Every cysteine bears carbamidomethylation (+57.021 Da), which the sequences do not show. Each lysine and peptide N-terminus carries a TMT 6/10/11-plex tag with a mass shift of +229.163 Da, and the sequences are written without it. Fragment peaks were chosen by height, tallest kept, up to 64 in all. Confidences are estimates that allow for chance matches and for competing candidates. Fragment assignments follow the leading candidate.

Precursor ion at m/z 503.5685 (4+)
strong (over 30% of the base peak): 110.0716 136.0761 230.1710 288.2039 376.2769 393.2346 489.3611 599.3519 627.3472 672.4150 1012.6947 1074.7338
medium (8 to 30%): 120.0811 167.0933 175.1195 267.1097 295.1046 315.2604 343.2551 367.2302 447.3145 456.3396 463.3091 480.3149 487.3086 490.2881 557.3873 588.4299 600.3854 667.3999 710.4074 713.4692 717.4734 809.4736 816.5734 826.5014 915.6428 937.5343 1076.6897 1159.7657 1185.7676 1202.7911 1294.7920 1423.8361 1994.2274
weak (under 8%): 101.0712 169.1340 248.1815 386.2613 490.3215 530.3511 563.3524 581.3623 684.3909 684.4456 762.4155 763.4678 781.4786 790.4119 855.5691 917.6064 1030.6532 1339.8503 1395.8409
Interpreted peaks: immonium Q (101.0712) | immonium H (110.0716) | intact tag (230.1710) | a1 (315.2604) | b1 (343.2551) | y1 (376.2769) | b2 (456.3396) | y2 (489.3611) | b3 (557.3873) | y3 (588.4299) | b4 (672.4150) | y4 (717.4734) | a5 (781.4786) | b5 (809.4736) | y10-NH3++ (826.5014) | b6 (937.5343) | y5 (1074.7338) | y6-NH3 (1185.7676) | y6 (1202.7911) | b7 (1294.7920) | y7 (1339.8503) | a8 (1395.8409) | b8 (1423.8361)
Best match: ILTDHQKEVLK (99%)
Monoisotopic mass: 2010.2446 Da
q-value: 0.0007
Protein match: Telomere-associated protein RIF1 (RIF1, Q5UIP0)
Measured neutral mass: 2010.245 Da
Stretches of unproven order: none

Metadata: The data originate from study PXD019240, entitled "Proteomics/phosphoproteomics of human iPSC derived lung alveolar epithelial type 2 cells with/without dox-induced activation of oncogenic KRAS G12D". This one is from Homo sapiens. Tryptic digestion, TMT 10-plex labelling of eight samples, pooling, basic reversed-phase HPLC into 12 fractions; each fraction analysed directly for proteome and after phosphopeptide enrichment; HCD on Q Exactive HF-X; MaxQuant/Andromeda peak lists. Conditions of this sample: strain: iPSC line with NKX2-1 GFP and SFTPC tdTomato reporters; material: iPSC-derived alveolar epithelial type 2 cells; genotype: doxycycline-inducible KRAS G12D in AAVS1; extract: whole proteome; tmt mix: doxycycline vs vehicle. Digestion was done with trypsin. MS instrument: Q Exactive HF-X. Charge deconvolution was applied to those fragments whose charge was readable.